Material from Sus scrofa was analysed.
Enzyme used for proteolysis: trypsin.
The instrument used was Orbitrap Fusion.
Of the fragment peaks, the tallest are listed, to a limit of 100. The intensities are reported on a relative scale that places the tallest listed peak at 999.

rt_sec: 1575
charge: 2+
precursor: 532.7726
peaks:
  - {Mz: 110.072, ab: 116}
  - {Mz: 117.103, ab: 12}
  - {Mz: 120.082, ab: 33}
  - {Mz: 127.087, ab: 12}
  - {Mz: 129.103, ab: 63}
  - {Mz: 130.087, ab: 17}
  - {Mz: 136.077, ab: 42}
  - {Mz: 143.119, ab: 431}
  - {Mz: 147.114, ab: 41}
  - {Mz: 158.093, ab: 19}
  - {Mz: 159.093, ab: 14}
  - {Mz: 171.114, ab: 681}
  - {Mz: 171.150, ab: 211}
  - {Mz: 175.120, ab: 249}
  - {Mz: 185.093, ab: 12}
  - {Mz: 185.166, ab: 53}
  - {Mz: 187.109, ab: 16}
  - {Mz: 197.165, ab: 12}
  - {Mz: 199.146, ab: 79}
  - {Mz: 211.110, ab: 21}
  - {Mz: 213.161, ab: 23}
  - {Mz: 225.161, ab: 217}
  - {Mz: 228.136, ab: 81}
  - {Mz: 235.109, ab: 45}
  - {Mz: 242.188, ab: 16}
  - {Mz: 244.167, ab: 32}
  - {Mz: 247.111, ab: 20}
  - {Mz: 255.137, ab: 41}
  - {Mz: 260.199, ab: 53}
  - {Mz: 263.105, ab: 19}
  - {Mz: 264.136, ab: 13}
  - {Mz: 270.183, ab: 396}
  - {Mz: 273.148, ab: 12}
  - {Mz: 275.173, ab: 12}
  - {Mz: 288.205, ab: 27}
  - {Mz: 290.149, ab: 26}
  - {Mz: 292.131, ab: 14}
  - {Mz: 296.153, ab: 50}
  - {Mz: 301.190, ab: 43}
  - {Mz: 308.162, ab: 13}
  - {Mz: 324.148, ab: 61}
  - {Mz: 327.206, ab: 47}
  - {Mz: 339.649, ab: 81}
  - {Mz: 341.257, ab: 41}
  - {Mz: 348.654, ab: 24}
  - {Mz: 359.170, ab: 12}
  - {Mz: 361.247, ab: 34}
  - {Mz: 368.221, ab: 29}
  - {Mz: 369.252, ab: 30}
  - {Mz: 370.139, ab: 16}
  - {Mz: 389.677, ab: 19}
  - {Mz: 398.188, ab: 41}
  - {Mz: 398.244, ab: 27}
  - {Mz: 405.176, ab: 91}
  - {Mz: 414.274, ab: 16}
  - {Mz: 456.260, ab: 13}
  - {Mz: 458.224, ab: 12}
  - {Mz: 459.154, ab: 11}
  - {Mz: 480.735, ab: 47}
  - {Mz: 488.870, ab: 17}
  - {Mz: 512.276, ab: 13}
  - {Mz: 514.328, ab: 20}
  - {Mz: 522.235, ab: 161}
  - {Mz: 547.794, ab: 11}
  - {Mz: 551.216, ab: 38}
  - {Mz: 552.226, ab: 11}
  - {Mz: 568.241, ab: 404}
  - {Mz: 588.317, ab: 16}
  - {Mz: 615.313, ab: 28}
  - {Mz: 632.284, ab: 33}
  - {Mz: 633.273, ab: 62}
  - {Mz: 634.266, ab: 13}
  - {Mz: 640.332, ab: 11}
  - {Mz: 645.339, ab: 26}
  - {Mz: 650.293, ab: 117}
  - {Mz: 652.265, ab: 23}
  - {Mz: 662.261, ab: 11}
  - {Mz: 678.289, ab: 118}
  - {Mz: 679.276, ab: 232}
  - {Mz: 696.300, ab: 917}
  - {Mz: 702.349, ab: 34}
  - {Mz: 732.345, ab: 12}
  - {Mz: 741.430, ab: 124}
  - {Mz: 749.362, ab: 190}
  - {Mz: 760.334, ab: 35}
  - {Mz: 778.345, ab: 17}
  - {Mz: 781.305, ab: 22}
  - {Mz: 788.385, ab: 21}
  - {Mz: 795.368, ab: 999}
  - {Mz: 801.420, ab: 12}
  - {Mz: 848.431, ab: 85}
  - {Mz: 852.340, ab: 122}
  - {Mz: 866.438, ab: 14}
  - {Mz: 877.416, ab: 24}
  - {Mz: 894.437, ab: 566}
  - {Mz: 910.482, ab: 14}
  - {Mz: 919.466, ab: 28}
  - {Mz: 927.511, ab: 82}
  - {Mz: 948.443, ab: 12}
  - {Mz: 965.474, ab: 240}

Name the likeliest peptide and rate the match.
VAVVQYS[+27.9949]DR
Certainty: 0.90

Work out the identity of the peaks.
[(136.077, "Imm-Y"), (143.119, "a(2)+"), (158.093, "y(1)-NH3+"), (171.114, "b(2)+"), (171.150, "int(VV-CO)"), (175.120, "y(1)+"), (199.146, "int(VV)"), (228.136, "int(VQ)"), (242.188, "a(3)+"), (264.136, "int(QY-CO)"), (270.183, "b(3)+"), (290.149, "y(2)+"), (292.131, "int(QY)"), (327.206, "int(VVQ)"), (339.649, "y(5)-H2O++"), (341.257, "a(4)+"), (348.654, "y(5)++"), (369.252, "b(4)+"), (389.677, "y(6)-NH3++"), (398.188, "y(6)++"), (398.244, "int(AVVQ)"), (405.176, "y(3)+"), (551.216, "y(4)-NH3+"), (568.241, "y(4)+"), (678.289, "y(5)-H2O+"), (679.276, "y(5)-NH3+"), (696.300, "y(5)+"), (778.345, "y(6)-NH3+"), (795.368, "y(6)+"), (877.416, "y(7)-NH3+"), (894.437, "y(7)+"), (948.443, "y(8)-NH3+"), (965.474, "y(8)+")]

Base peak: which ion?
m/z: 795.368 | Ion: y(6)+ | Description: the last 6 residues (VQYSDR), charge 1+

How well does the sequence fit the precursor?
By calculation the m/z is 532.7722, which means an error of +0.8 ppm.

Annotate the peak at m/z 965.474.
m/z 965.474 is assigned as y(8)+, that is, the last 8 residues (AVVQYSDR), charge 1+.

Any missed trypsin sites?
Zero.